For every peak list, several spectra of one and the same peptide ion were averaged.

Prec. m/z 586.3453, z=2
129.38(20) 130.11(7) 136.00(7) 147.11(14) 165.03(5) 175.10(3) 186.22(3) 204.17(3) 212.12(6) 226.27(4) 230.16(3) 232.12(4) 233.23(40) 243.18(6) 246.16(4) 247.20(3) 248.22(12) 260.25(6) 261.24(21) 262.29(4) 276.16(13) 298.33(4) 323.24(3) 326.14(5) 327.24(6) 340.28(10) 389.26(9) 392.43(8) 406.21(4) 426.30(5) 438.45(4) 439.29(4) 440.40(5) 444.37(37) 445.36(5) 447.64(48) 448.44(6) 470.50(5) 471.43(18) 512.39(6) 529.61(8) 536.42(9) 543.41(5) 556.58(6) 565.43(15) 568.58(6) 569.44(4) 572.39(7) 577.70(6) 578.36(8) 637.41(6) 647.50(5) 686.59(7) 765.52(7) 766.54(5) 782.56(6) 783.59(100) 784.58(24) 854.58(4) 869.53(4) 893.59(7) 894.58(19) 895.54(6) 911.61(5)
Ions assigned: 147.11 y1 +K, 248.22 y2 +T, 444.37 y4 +PV, 783.59 y7 +PNK, 392.43 y7²⁺, 911.61 y8 +Q, 261.24 b2 +LF, 389.26 b3 +Q, 130.11 y1-NH3, 426.30 y4-H2O, 765.52 y7-H2O, 893.59 y8-H2O, 894.58 y8-NH3, 243.18 b2-H2O, 233.23 a2, 445.36 y4 iso1, 784.58 y7 iso1, 895.54 y8-NH3 iso1
Peptide: LFQPNKPVTK
How sure: very high
Other contenders: none close
Calculated mass: 1170.6761 Da; Intensity explained: 50%; Bonds covered: 5 of 9; Stretches of unproven order: L1-F2, P4-K6, P7-V8

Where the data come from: Taxonomy: Zea mays. Fragmentation method: HCD. Fragment m/z values are accurate only to about 0.5.